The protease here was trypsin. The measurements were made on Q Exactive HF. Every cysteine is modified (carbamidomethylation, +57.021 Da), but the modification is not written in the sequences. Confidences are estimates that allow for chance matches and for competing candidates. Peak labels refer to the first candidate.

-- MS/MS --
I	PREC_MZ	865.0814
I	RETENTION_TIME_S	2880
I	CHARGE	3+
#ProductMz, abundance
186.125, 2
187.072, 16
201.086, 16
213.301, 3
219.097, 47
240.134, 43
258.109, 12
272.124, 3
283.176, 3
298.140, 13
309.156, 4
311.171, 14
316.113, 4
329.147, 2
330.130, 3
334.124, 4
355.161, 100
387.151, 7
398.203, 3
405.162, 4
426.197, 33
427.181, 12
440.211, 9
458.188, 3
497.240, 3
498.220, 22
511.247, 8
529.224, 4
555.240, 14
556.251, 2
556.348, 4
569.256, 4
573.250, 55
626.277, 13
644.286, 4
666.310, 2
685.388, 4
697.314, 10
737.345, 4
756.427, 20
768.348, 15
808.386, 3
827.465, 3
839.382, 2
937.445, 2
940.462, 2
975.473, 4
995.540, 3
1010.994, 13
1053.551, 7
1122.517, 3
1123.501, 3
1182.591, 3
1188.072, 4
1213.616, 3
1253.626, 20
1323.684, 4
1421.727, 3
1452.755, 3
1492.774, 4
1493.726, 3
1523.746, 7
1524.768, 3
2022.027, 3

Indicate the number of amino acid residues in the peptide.
Peptide length = 27 residues.

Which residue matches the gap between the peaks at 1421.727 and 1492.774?
A gap of 71.047 fits alanine (A), residue mass 71.037.

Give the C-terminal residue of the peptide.
The residue is glutamate (E).

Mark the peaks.
187.072 is int AD; 201.086 is b2; 219.097 is y2; 240.134 is int APA; 258.109 is int ADA; 272.124 is int AAE; 298.140 is int EAP; 311.171 is b3-H2O; 316.113 is y3-H2O; 329.147 is int ADAA; 330.130 is int AEE; 334.124 is y3; 355.161 is int DAAP; 387.151 is y4-H2O; 405.162 is y4; 426.197 is int PAADA; 427.181 is int PAEE; 440.211 is int PAAAE; 458.188 is y5-H2O; 498.220 is int PAEEA; 511.247 is int PAAAEA; 555.240 is y6-H2O; 556.348 is b5; 573.250 is y6; 626.277 is y7-H2O; 644.286 is y7; 685.388 is b6; 697.314 is y8-H2O; 756.427 is b7; 975.473 is b20^2; 1010.994 is b21^2; 1053.551 is b10; 1182.591 is b11; 1188.072 is b25^2; 1253.626 is b12; 1421.727 is b14; 1492.774 is b15

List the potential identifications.
1) AEKKVEAPAEEAPAAAEADAAPAADAE [0.99]

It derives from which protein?
Small ribosomal subunit protein bS16 (rpsP, A0A4Y4B6K9, Microbacterium maritypicum), residues 116 to 142.

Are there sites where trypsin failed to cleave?
2 missed: after K3 and K4.

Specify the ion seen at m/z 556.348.
m/z 556.348 is due to b5, that is, the first 5 residues (AEKKV), charge 1+.

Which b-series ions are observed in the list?
b2, b5, b6, b7, b10, b11, b12, b14, b15, b20, b21 and b25.